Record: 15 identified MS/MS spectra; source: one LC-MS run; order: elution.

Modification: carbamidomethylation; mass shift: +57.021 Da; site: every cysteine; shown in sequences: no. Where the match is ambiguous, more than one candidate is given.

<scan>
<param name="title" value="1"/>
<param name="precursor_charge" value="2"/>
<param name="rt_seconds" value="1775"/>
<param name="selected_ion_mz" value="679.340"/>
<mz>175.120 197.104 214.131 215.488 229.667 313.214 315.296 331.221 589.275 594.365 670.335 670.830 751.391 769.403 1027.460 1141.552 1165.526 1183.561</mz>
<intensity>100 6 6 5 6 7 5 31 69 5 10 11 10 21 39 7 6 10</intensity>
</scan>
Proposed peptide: GRYPDHSVDRR
Estimated confidence: good, 90%
Other possibilities: -
Mods: none
Bonds covered: 4 of 10
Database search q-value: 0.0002
Assigned peaks:
y1 175.120
b2-17 197.104
b2 214.131
y2 331.221
b5 589.275
p-18^2 670.335
p-17^2 670.830
y6-18 751.391
y6 769.403
b9 1027.460
b10 1183.561

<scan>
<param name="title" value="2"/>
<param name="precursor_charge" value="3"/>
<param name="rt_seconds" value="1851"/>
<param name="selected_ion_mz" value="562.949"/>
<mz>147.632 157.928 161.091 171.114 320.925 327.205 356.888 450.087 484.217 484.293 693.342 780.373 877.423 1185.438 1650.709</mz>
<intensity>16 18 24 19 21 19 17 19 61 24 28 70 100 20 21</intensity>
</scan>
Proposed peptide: STGHTPTKPSGSSVSEK
Estimated confidence: good, 90%
Other possibilities: -
Mods: none
Bonds covered: 4 of 16
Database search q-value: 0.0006
Assigned peaks:
a2 161.091
int PTK 327.205
b5 484.217
y7 693.342
y8 780.373
y9 877.423

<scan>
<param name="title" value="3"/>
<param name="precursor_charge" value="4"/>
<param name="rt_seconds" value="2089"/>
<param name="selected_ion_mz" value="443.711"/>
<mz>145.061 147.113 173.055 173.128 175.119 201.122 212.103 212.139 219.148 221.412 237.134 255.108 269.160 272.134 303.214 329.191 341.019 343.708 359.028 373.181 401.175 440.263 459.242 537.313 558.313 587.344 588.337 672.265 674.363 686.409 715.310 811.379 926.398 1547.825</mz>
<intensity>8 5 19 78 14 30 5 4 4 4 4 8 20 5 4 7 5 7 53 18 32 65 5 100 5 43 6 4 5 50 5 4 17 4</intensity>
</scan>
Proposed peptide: GDDGRGGGTGGPNHPPAPR
Estimated confidence: good, 90%
Other possibilities: -
Mods: none
Bonds covered: 7 of 18
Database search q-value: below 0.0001
Assigned peaks:
a2 145.061
b2 173.055
y1 175.119
int GGP 212.103
y5^2 269.160
y4 440.263
y5 537.313
b8 672.265
y6 674.363
b16^2 715.310

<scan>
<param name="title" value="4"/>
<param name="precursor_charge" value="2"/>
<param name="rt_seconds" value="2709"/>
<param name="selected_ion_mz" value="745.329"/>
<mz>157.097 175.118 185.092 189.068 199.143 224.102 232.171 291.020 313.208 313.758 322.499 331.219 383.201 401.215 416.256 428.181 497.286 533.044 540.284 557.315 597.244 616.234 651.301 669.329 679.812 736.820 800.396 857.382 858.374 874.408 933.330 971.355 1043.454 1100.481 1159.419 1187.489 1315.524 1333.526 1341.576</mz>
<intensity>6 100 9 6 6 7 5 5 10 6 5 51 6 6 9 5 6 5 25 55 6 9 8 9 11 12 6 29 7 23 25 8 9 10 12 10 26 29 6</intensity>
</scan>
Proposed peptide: MGPSGGEGMEPERR
Estimated confidence: good, 90%
Other possibilities: -
Mods: none
Bonds covered: 6 of 13
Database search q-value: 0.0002
Assigned peaks:
int PS-28 157.097
y1 175.118
int PS 185.092
b2 189.068
y2-18 313.208
y2 331.219
int PER 383.201
y4-17 540.284
y4 557.315
b7 616.234
y12^2 651.301
y5-17 669.329
y13^2 679.812
p-17^2 736.820
y7-17 857.382
y7 874.408
b10 933.330
y9-17 1043.454
y10-17 1100.481
b12 1159.419
y11-17 1187.489
b13 1315.524
y13-17 1341.576

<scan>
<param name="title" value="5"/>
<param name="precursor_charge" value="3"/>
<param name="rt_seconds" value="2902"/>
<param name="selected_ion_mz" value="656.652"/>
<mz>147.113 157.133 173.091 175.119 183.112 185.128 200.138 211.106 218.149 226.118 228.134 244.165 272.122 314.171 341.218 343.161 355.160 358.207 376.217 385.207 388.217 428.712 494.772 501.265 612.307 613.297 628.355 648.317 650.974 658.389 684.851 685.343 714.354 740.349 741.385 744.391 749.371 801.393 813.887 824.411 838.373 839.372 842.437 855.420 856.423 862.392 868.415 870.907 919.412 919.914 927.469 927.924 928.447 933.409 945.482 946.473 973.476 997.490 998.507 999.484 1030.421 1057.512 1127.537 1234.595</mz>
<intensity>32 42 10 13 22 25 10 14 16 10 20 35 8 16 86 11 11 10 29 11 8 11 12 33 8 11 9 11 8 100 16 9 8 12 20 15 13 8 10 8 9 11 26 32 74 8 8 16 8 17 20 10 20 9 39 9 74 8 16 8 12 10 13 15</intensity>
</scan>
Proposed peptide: LNNEEHNELREVDGTAK
Estimated confidence: firm, 99%
Other possibilities: -
Mods: none
Bonds covered: 9 of 16
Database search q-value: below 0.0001
Assigned peaks:
y1 147.113
a2 200.138
b2-17 211.106
y2 218.149
b2 228.134
y4-18 358.207
y4 376.217
y9^2 494.772
p-17^3 650.974
y12^2 684.851
y13^2 749.371
y14^2 813.887
y15-17^2 862.392
y15^2 870.907
y16-17^2 919.412
y16-17^2+i 919.914
y16^2 927.924
Likely interfering peptide: AIEAAPQEPEQK/2 at m/z 655.83, with b2 185.128, b3 314.171, b4 385.207, y4 501.265, y7 855.420, y9 997.490

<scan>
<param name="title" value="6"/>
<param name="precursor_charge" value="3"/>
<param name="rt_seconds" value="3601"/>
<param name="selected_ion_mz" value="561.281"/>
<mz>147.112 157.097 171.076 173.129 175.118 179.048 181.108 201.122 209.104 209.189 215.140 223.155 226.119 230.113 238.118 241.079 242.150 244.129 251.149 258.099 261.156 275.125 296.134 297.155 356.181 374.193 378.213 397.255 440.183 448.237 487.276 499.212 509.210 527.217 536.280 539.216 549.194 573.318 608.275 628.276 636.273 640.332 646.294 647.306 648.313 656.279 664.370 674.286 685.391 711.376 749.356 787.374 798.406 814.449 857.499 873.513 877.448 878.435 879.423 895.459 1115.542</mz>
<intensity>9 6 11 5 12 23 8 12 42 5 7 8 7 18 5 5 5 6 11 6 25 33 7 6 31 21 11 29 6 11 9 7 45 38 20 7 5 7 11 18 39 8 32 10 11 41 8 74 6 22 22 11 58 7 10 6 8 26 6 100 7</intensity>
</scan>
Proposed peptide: HASSGSFLPSANEHLK
Estimated confidence: firm, 99%
Other possibilities: -
Mods: none
Bonds covered: 11 of 15
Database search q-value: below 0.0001
Assigned peaks:
y1 147.112
a2 181.108
b2 209.104
int HL-28 223.155
int HL 251.149
int FL 261.156
b3 296.134
y3 397.255
b5 440.183
y8^2 448.237
int PSANE 499.212
b6-18 509.210
b6 527.217
int PSANEH 636.273
y5 640.332
a7 646.294
b7-18 656.279
b7 674.286
y6 711.376
b8 787.374
y7 798.406
y8-18 877.448
y8-17 878.435
y8 895.459

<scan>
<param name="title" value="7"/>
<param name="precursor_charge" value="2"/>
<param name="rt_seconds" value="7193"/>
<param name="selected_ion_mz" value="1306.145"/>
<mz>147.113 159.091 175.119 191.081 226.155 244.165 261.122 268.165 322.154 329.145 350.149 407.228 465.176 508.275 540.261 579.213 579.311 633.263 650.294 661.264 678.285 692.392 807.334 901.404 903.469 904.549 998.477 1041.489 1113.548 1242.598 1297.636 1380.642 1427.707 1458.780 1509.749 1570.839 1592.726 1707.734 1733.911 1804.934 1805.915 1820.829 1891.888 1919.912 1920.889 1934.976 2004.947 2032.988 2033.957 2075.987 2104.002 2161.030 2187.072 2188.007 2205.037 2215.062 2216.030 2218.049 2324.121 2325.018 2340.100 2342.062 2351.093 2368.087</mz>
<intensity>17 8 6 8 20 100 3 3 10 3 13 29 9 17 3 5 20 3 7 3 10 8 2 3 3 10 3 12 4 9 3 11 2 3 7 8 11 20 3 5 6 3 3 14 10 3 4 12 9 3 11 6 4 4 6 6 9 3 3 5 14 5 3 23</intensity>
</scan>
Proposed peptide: YWDNVEAFQARPDDLVIATYPK
Estimated confidence: firm, 99%
Other possibilities: -
Mods: none
Bonds covered: 17 of 21
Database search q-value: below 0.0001
Assigned peaks:
y1 147.113
immonium W 159.091
y2-18 226.155
y2 244.165
int YP 261.122
a2 322.154
int DNV 329.145
b2 350.149
y3 407.228
b3 465.176
y4 508.275
int PDDLV 540.261
b4 579.213
y5 579.311
a5 650.294
b5-17 661.264
b5 678.285
y6 692.392
b6 807.334
y8 904.549
p-17^2 1297.636
b11 1380.642
y13 1458.780
b13 1592.726
b14 1707.734
y15 1733.911
y16 1804.934
b15 1820.829
a16 1891.888
b16 1919.912
b17 2032.988
b18 2104.002
b19-18 2187.072
b19-17 2188.007
b19 2205.037
b20-17 2351.093
b20 2368.087

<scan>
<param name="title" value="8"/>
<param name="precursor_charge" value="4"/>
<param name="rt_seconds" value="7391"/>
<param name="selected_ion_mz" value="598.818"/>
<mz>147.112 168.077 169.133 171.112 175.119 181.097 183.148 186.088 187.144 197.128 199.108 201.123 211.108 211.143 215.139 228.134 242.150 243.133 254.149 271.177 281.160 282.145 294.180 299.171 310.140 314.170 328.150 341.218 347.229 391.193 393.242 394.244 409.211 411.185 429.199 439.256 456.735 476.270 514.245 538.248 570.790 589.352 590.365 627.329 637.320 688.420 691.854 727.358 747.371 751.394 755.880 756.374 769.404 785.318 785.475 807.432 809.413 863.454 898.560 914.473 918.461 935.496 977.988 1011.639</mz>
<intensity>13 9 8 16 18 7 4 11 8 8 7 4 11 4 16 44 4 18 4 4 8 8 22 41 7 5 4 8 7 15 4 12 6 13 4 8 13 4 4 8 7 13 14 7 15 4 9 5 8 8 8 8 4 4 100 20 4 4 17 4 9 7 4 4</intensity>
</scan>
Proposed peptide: VQLPTETLQELLDLHRDSER
Estimated confidence: firm, 99%
Other possibilities: -
Mods: none
Bonds covered: 12 of 19
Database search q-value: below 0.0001
Assigned peaks:
y1 175.119
b2-17 211.108
b2 228.134
int PTE-18 310.140
int PTE 328.150
b3 341.218
y3 391.193
int PTET 429.199
y7^2 456.735
y8^2 514.245
y9^2 570.790
y10^2 627.329
y11^2 691.854
y12-17^2 747.371
b7-18 751.394
y12^2 755.880
b7 769.404
y15-18^2 918.461
b16-17^2 935.496
y16^2 977.988

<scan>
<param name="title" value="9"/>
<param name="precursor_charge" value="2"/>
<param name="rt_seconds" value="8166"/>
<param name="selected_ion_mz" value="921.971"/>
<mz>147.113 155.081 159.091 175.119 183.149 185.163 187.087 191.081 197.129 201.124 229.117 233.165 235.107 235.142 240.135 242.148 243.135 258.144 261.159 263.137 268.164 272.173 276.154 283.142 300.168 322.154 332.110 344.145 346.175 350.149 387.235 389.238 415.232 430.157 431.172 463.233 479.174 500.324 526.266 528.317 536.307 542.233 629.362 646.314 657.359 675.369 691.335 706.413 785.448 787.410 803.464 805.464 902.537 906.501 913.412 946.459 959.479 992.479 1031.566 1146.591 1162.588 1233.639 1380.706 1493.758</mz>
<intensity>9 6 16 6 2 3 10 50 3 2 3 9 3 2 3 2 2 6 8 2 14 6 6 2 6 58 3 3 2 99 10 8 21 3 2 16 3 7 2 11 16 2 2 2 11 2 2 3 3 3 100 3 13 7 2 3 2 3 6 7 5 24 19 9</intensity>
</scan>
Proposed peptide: YWLFSDEVPGLFIEK
Estimated confidence: firm, 99%
Other possibilities: -
Mods: none
Bonds covered: 12 of 14
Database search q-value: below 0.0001
Assigned peaks:
y1 147.113
int PG 155.081
immonium W 159.091
int VP 197.129
int EV-28 201.124
int EV 229.117
int LF-28 233.165
int FS 235.107
int IE 243.135
y2-18 258.144
int LF 261.159
int PGL 268.164
int WL-28 272.173
y2 276.154
int WL 300.168
a2 322.154
int SDE 332.110
int DEV 344.145
b2 350.149
y3 389.238
int PGLF 415.232
b3 463.233
int FSDE 479.174
int PGLFI 528.317
y4 536.307
int PGLFIE 657.359
y6 706.413
y7-18 785.448
y7 803.464
y8 902.537
y9 1031.566
y10 1146.591
y11 1233.639
y12 1380.706

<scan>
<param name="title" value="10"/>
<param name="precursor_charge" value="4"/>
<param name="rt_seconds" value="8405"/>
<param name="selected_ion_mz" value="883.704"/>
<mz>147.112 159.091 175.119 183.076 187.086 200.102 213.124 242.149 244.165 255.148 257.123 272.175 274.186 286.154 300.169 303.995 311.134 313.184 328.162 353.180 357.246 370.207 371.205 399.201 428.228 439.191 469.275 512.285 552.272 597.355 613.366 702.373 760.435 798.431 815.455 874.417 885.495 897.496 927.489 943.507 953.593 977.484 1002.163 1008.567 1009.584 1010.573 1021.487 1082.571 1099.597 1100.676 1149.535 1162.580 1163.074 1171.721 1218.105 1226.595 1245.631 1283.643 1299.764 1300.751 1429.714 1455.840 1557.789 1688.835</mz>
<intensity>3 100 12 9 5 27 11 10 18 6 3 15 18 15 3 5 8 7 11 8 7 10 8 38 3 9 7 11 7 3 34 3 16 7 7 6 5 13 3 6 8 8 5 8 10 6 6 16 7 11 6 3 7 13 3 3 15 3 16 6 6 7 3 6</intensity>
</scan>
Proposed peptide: (ac)-AVWIQAQQLQGEALHQMQALYGQHFPIEVR
Estimated confidence: firm, 99%
Other possibilities: -
Mods: acetylation on the N-terminus
Bonds covered: 15 of 29
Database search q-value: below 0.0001
Assigned peaks:
immonium W 159.091
y1 175.119
int QA 200.102
b2 213.124
int IQ 242.149
int QQ 257.123
int WI-28 272.175
y2 274.186
int VW 286.154
int WI 300.169
int IQA 313.184
int QAQ 328.162
int QQL 370.207
a3 371.205
b3 399.201
int WIQ 428.228
b4 512.285
y5 613.366
y6 760.435
y7 897.496
y16^2 977.484
y9 1082.571
y20^2 1162.580
y20^2+i 1163.074
y21-17^2 1218.105
y21^2 1226.595
y10 1245.631
y13 1557.789
y14 1688.835

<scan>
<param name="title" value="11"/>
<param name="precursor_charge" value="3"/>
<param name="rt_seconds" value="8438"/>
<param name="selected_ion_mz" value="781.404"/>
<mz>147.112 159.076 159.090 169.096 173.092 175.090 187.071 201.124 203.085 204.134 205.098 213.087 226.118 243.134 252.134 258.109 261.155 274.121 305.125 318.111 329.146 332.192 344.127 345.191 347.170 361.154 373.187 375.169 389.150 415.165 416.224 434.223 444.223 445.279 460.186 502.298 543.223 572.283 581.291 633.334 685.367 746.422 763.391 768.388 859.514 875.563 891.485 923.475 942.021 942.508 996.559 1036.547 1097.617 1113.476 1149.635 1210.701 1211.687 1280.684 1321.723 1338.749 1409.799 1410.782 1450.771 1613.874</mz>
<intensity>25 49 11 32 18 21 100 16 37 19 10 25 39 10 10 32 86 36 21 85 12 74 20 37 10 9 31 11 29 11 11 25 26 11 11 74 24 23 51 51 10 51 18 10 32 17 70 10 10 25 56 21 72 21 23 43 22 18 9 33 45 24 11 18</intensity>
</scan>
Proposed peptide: GEMAATPAGFAQLTHLLMGLAGGK
Estimated confidence: firm, 99%
Other possibilities: -
Mods: none
Bonds covered: 20 of 23
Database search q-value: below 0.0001
Assigned peaks:
y1 147.112
a2 159.076
int PA 169.096
int AT 173.092
int MA-28 175.090
b2 187.071
int MA 203.085
y2 204.134
int GF 205.098
int PAG 226.118
y3 261.155
int MAA 274.121
b3 318.111
y4 332.192
int FAQ 347.170
a4 361.154
int PAGF 373.187
int MAAT 375.169
b4 389.150
int PAGFA 444.223
y5 445.279
b5 460.186
y6 502.298
b6-18 543.223
int PAGFAQ 572.283
y7 633.334
y8 746.422
y9 859.514
y18^2 891.485
y19^2 942.021
y10 996.559
y11 1097.617
y12 1210.701
y13-17 1321.723
y13 1338.749
y14 1409.799
y16 1613.874

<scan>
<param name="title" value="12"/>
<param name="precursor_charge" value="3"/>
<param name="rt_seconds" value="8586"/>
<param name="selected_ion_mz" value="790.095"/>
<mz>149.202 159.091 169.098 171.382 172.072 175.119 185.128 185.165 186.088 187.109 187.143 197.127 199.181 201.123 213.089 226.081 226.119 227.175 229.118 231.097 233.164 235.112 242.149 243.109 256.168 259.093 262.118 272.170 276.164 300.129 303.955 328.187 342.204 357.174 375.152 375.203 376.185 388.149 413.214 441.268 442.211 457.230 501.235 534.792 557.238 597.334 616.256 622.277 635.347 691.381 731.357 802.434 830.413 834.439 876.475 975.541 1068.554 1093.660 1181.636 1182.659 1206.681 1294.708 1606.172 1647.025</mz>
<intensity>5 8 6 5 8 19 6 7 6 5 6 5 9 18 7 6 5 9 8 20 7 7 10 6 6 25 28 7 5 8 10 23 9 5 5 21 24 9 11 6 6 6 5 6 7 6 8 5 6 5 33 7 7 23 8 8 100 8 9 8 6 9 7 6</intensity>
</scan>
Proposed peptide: EEFLDLLDVLLPHAQTYVPR
Estimated confidence: good, 90%
Other possibilities: -
Mods: none
Bonds covered: 8 of 19
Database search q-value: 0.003
Assigned peaks:
y1 175.119
a2 231.097
b2 259.093
y2 272.170
int LDV 328.187
int FLD 376.185
b3-18 388.149
int LLDV 441.268
int DLLD 457.230
b4-18 501.235
b5-18 616.256
y5 635.347
y14-18^2 802.434
y7 834.439
y9 1068.554
y10 1181.636
y11 1294.708

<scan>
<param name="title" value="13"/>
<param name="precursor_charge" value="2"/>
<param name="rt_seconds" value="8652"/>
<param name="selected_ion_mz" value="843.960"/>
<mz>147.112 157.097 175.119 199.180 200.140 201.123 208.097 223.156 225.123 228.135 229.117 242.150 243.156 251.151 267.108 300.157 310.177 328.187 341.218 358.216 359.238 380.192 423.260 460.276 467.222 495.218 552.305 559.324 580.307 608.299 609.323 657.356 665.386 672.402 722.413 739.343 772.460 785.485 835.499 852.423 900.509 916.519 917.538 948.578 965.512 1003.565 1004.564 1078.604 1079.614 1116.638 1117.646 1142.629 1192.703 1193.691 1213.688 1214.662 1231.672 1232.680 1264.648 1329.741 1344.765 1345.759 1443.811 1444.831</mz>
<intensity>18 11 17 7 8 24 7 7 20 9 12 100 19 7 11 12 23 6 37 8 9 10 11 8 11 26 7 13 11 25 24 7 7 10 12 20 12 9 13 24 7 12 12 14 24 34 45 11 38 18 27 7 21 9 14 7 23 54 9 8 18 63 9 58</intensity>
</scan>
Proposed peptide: DLEHLMLLIGELYK
Estimated confidence: firm, 99%
Other possibilities: -
Mods: none
Bonds covered: 12 of 13
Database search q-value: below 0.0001
Assigned peaks:
y1 147.112
a2 201.123
b2 229.117
int IGE 300.157
y2 310.177
int LML 358.216
int LEH 380.192
y3 423.260
a4 467.222
b4 495.218
y4 552.305
a5 580.307
b5 608.299
y5 609.323
y11^2 665.386
y6 722.413
b6 739.343
y7 835.499
b7 852.423
y8 948.578
b8 965.512
b9 1078.604
y9 1079.614
y10 1192.703
b11 1264.648
y11 1329.741

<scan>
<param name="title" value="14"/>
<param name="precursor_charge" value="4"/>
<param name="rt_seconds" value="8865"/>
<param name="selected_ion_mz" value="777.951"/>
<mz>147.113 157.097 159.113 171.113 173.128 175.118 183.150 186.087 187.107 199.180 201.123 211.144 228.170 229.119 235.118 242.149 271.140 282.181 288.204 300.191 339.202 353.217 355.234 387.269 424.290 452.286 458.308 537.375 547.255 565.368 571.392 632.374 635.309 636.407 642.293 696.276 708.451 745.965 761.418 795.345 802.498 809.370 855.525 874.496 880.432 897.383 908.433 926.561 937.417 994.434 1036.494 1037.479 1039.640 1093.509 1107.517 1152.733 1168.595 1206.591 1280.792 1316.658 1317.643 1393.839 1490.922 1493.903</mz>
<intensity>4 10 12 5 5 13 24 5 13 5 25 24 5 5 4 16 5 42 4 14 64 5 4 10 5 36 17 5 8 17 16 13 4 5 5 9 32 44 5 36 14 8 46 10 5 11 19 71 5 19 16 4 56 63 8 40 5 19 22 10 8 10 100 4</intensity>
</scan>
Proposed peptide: VPHSVDCLQGILSVIPLQLLAFHLAVLR
Estimated confidence: firm, 99%
Other possibilities: -
Mods: only the fixed ones
Bonds covered: 19 of 27
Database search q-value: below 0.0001
Assigned peaks:
int SV-28 159.113
int GI 171.113
int LS-28 173.128
y1 175.118
int IP-28 183.150
int QG 186.087
int SV 187.107
int LS 201.123
int IP 211.144
int PH 235.118
int LQ 242.149
int LSV-18 282.181
y2 288.204
int LSV 300.191
int PLQ 339.202
int LQL 355.234
y3 387.269
int IPLQ 452.286
y4 458.308
b10^2 547.255
int PLQLL 565.368
y5 571.392
y11-17^2 632.374
b6 635.309
int PLQLLA 636.407
int PHSVDC 696.276
y6 708.451
y13^2 745.965
b7 795.345
y14^2 802.498
y7 855.525
a8 880.432
b8 908.433
y8 926.561
b9 1036.494
y9 1039.640
b10 1093.509
y10 1152.733
b11 1206.591
y11 1280.792
y13 1490.922

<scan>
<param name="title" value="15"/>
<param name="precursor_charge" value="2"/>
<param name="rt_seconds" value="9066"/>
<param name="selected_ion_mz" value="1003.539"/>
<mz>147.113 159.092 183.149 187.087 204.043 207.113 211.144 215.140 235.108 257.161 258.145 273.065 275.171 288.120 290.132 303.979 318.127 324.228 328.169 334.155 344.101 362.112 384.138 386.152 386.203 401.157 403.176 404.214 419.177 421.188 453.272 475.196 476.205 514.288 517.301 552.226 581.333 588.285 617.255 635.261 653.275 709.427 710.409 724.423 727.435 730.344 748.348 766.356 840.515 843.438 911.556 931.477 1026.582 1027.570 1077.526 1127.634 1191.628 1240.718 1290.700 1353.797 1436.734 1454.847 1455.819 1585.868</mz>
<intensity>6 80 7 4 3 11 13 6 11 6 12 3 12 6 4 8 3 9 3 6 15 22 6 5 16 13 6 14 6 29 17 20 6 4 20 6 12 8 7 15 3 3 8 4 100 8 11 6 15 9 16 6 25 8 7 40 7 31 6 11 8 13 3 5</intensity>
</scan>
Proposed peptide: SFWMTLLTDALPLLEQK
Estimated confidence: firm, 99%
Other possibilities: -
Mods: none
Bonds covered: 14 of 16
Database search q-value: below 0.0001
Assigned peaks:
y1 147.113
immonium W 159.092
int LP-28 183.149
a2 207.113
int LP 211.144
int TL 215.140
b2 235.108
y2-18 257.161
y2-17 258.145
y2 275.171
int TDA 288.120
int WM-28 290.132
int WM 318.127
int LPL 324.228
int FW 334.155
y3-18 386.203
b3-18 403.176
y3 404.214
int WMT 419.177
b3 421.188
int PLLE 453.272
y4 517.301
b4 552.226
int PLLEQ 581.333
b5-18 635.261
b5 653.275
y6-18 709.427
y6-17 710.409
y6 727.435
b6-18 748.348
b6 766.356
y7 840.515
y8 911.556
y9 1026.582
y10 1127.634
y11 1240.718
y12 1353.797
y13 1454.847
y14 1585.868

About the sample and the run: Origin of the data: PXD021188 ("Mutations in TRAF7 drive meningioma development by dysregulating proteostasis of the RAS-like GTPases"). The sample analysed here came from Homo sapiens. Tryptic digests of meningeal cells; about 3 µg peptides on an Ultimate 3000 RSLCnano with in-house C18 column and 140 min gradient, coupled to a Q Exactive HF; data-dependent top-16 acquisition, positive mode, HCD. Recorded for this sample: material: primary meningeal cells; extract: tryptic digest, total proteome. Enzyme: trypsin. The instrument was Q Exactive HF.